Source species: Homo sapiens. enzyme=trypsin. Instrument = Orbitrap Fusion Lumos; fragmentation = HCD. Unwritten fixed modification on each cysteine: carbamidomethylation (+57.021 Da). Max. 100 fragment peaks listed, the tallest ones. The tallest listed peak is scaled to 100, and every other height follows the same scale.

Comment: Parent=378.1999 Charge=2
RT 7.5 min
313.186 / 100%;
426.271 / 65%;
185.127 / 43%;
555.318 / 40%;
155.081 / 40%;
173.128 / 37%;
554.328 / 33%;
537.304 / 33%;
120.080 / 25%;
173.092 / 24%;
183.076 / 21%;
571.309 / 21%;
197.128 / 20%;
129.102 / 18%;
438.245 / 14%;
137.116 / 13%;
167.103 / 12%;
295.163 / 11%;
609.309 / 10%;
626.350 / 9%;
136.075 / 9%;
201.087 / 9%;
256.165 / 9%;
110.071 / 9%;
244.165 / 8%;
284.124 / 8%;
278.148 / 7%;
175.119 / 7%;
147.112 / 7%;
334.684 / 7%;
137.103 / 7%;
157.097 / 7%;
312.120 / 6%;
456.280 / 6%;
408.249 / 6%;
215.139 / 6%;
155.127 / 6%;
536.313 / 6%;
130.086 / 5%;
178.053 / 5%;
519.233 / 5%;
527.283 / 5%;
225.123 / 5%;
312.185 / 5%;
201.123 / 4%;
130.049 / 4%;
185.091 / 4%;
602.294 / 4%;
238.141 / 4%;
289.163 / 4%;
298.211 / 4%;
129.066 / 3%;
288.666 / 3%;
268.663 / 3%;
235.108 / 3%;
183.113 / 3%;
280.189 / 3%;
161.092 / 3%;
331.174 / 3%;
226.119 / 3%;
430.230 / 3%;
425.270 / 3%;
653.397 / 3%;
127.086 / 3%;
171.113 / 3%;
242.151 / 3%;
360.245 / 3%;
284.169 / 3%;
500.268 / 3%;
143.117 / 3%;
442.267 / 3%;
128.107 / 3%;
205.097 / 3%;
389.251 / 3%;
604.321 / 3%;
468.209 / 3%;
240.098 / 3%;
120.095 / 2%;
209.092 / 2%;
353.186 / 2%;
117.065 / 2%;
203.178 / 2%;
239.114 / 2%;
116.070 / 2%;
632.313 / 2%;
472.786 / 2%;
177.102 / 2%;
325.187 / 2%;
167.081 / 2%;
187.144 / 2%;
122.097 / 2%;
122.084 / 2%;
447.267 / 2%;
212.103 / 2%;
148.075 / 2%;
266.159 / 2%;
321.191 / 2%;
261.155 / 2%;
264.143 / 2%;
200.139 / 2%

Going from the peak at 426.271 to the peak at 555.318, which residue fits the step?
Here the gap is 129.047, a match for glutamate (E) with its residue mass of 129.043.

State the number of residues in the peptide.
Its length is 7 residues.

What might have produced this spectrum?
EAELGAR(+10.01) (99%)

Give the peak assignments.
y3 at 313.186 | y4 at 426.271 | y1 at 185.127 | y5 at 555.318 | y5-H2O at 537.304 | a2 at 173.092 | b2-H2O at 183.076 | y6 at 626.350 | b2 at 201.087 | y2 at 256.165 | b3-H2O at 312.120 | int LGA at 242.151

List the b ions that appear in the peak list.
b2.

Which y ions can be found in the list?
y1, y2, y3, y4, y5 and y6.

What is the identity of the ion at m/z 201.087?
m/z 201.087, ion b2, the first 2 residues (EA), charge 1+.